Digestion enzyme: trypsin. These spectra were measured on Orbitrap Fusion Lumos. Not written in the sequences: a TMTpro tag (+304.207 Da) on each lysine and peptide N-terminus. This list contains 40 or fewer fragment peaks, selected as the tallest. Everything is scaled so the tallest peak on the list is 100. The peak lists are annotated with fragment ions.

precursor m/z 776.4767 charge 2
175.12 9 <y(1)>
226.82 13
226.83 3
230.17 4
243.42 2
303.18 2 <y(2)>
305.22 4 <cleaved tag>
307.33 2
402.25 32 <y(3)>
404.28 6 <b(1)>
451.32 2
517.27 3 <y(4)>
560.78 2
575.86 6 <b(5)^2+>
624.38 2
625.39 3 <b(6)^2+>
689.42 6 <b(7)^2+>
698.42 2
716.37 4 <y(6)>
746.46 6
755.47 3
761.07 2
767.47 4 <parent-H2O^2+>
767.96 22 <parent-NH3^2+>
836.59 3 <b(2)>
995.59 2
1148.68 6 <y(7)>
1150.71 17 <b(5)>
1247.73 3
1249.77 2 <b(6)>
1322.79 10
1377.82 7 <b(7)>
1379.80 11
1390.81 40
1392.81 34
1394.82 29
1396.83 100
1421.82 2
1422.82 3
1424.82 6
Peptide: VKAQDVQR - near certain, 99%
Error: -0.1 ppm
Intensity explained: 33%
Backbone bonds with an ion: 6 of 7
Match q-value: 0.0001
Neutral mass: 1550.939 Da